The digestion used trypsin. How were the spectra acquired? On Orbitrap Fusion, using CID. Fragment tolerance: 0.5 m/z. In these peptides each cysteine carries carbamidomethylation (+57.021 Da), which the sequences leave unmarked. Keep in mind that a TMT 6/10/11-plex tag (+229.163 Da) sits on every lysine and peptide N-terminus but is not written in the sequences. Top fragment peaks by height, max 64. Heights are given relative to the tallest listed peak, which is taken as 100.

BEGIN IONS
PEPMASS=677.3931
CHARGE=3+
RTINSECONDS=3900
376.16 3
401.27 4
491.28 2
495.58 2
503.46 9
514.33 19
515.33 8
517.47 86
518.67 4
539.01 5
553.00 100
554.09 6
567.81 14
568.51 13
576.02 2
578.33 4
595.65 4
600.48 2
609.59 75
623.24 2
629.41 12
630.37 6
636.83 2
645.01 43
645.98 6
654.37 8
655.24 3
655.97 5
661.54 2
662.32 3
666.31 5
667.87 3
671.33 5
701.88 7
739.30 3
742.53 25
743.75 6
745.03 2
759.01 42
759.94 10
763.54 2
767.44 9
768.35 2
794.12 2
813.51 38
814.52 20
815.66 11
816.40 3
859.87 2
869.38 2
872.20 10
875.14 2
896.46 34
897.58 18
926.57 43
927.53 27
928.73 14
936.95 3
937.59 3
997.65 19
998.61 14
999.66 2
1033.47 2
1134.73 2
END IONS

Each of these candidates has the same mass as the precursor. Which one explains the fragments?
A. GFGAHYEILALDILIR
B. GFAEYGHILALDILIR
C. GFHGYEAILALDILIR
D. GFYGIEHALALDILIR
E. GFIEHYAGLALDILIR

Option: D; peptide: GFYGIEHALALDILIR.

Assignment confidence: 99%
Peaks accounted for: 401.27: y3; 514.33: y4; 515.33: y4 13C; 517.47: b7²⁺; 553.00: b8²⁺; 567.81: y10²⁺; 609.59: b9²⁺; 629.41: y5; 630.37: y5 13C; 645.01: b10²⁺; 654.37: b4; 655.24: b4 13C; 742.53: y6; 759.01: b12²⁺; 767.44: b5; 768.35: b5 13C; 813.51: y7; 814.52: y7 13C; 872.20: b14²⁺; 896.46: b6; 897.58: b6 13C; 926.57: y8; 927.53: y8 13C; 997.65: y9; 998.61: y9 13C; 1033.47: b7; 1134.73: y10